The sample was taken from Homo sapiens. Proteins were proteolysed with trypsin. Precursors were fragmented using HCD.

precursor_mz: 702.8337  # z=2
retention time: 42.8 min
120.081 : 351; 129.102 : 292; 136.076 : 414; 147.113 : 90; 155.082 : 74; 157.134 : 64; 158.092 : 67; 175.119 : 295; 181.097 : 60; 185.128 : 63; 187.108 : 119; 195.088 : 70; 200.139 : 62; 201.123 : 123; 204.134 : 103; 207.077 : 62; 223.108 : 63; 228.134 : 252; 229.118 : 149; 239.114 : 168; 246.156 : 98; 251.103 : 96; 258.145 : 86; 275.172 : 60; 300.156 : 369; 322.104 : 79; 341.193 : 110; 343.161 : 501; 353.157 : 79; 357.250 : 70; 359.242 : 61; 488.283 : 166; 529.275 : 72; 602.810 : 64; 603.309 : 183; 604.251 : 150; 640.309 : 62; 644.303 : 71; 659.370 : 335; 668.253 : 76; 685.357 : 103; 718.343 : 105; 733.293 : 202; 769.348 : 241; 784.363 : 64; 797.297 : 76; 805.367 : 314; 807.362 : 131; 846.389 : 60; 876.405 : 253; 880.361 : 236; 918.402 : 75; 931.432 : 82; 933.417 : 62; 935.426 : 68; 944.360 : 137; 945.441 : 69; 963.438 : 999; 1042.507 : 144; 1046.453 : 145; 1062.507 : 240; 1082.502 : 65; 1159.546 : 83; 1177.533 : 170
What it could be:
- (carb)-ALDVSASDDEIAR (near certain)
Error: -0.0 ppm; Intensity explained: 39%; Organism: Homo sapiens
Peak assignments: 158.092: y1-NH3; 175.119: y1; 200.139: a2; 228.134: b2; 246.156: y2; 258.145: int VSA; 343.161: b3; 359.242: y3; 488.283: y4; 603.309: y5; 718.343: y6; 805.367: y7; 876.405: y8; 963.438: y9; 1062.507: y10; 1177.533: y11